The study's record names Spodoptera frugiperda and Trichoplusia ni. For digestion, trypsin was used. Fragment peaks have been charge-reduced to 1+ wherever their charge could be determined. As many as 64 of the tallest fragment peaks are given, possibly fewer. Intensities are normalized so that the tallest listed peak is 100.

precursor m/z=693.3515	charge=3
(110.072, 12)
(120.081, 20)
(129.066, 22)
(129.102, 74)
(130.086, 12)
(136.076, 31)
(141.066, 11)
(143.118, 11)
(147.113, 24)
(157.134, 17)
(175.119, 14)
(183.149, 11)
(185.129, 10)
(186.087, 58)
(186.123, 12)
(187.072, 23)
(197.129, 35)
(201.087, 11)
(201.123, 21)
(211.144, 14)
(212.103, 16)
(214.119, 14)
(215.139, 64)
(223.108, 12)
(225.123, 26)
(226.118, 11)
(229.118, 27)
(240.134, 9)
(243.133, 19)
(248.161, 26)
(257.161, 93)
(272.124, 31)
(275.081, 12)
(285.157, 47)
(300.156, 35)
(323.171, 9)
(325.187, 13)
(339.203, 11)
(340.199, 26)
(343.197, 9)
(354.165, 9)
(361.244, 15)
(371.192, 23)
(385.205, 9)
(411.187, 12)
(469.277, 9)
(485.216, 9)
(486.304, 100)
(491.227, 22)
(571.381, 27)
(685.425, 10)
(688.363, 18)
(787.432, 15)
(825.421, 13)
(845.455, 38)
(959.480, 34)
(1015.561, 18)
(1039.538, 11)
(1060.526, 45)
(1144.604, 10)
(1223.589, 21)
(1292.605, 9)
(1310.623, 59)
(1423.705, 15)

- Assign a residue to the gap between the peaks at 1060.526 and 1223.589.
  They sit 163.063 apart, and that matches tyrosine (Y) (residue mass 163.063).

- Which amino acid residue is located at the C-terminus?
  Lysine (K)

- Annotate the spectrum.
  y4 = 486.304, a4 = 257.161, y1-18 = 129.102, y12 = 1310.623, b3 = 186.087, b4 = 285.157, y10 = 1060.526, int. VEA = 300.156, y9 = 959.480, int. EAA = 272.124, imm. Y = 136.076, int. PNK = 340.199, y1 = 147.113, int. VEAA = 371.192, b2 = 129.066, y11 = 1223.589, y6 = 688.363, y13 = 1423.705, y7 = 787.432, int. GGV = 214.119, y1-17 = 130.086, int. AAIS = 343.197, y4-17 = 469.277, y12-18 = 1292.605

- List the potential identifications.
  - AGGVVEAAISYTGDVSDPNKK (0.99)

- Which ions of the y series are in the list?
  y1, y4, y6, y7, y9, y10, y11, y12 and y13.

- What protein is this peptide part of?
  Pyruvate carboxylase (LOC118267677, A0A9R0DMK4, Spodoptera frugiperda), residues 717 to 737; the same sequence is also encoded elsewhere (other genes: 2).

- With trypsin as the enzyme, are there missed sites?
  Cleavage was missed after K20, for a total of 1.

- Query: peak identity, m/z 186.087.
  m/z 186.087 is due to b3, that is, the first 3 residues (AGG), charge 1+.